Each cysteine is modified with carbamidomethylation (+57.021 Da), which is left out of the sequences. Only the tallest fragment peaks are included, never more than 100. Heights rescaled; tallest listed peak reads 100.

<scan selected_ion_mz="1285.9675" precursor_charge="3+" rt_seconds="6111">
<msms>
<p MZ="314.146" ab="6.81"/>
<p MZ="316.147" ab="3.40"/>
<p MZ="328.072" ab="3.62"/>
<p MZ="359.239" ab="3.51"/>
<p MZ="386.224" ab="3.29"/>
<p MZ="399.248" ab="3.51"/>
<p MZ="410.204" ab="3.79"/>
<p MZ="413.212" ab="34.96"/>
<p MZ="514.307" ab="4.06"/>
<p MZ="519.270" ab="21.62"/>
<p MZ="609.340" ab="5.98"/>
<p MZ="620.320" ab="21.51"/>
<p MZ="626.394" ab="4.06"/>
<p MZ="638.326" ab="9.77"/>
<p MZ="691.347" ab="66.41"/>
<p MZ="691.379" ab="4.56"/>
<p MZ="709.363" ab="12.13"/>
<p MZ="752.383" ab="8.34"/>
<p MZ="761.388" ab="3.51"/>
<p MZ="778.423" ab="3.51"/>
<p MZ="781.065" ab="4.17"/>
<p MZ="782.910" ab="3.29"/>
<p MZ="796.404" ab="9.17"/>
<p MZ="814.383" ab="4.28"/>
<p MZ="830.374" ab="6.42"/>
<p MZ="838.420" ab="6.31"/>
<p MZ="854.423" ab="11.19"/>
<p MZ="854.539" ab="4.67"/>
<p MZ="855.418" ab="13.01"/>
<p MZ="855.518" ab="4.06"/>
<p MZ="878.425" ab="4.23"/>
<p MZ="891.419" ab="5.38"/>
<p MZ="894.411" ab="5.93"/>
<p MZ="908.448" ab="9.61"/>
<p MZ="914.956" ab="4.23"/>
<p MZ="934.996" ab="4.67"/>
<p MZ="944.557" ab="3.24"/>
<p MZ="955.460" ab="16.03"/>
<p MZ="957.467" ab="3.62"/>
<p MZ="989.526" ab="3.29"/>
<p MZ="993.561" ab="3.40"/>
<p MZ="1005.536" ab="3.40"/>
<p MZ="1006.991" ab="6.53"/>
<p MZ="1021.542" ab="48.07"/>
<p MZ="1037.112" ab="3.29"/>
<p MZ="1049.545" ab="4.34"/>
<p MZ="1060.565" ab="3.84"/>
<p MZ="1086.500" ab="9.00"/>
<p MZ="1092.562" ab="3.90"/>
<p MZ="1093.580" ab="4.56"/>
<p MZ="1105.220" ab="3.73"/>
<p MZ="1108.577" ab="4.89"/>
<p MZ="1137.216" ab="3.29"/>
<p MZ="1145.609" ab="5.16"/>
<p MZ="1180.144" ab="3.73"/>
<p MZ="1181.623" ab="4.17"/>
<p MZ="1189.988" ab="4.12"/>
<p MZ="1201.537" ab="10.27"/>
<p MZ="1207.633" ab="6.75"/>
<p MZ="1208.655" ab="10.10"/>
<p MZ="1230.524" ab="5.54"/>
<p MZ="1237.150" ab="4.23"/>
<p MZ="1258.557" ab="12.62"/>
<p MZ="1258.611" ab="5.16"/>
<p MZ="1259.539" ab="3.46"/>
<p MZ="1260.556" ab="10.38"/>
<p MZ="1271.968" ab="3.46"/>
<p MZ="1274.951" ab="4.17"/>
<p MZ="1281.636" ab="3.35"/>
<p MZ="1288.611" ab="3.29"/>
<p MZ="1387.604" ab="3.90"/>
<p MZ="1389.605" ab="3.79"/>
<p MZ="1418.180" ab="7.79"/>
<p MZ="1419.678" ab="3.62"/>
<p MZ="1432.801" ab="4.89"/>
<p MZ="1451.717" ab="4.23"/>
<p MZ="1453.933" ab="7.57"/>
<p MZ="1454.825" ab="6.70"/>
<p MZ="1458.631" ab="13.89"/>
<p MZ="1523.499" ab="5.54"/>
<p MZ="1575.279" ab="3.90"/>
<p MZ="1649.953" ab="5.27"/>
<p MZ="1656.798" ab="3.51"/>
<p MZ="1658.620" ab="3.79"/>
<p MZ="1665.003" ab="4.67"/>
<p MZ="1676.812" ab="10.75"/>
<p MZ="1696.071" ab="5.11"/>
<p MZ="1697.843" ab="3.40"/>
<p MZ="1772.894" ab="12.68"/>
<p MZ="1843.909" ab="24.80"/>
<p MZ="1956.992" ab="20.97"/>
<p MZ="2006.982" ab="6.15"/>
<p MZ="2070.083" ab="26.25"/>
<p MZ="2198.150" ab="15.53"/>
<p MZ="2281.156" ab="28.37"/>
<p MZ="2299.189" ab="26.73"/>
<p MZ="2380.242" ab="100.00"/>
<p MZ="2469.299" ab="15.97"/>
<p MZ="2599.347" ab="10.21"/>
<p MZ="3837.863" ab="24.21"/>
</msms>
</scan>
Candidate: ANQVPQAQAISVETTAYALLQTVAEGDMTYATCIAR - 99%
Mods: only the fixed ones
Formula: C165H267N45O57S2
Error: -0.3 ppm
Matched intensity: 64%
Bond coverage: 25 of 35
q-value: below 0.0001
Residues the ladder does not order: A1-Q3, P5-Q6, Q8-A9, E13-Y17, I34-R36
What each peak is: b3 (314.15) | int(SVE) (316.15) | y3 (359.24) | b4 (413.21) | y4 (519.27) | y5 (620.32) | b6 (638.33) | y6 (691.35) | b7 (709.36) | y7 (854.42) | b9-NH3 (891.42) | b9 (908.45) | y8 (955.46) | y18²⁺ (1006.99) | b10 (1021.54) | y9 (1086.50) | b11 (1108.58) | y10 (1201.54) | b12 (1207.63) | y11 (1258.56) | y12 (1387.60) | y26²⁺ (1418.18) | y13 (1458.63) | b17 (1772.89) | b18 (1843.91) | b19 (1956.99) | b20 (2070.08) | b21 (2198.15) | b22-H2O (2281.16) | b22 (2299.19) | b23-H2O (2380.24) | b24 (2469.30)

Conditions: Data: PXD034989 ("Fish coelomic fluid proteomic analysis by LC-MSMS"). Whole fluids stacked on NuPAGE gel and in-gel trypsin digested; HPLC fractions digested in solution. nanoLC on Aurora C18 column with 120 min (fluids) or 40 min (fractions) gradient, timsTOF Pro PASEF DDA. Cleavage enzyme: trypsin. Spectrometer: timsTOF Pro.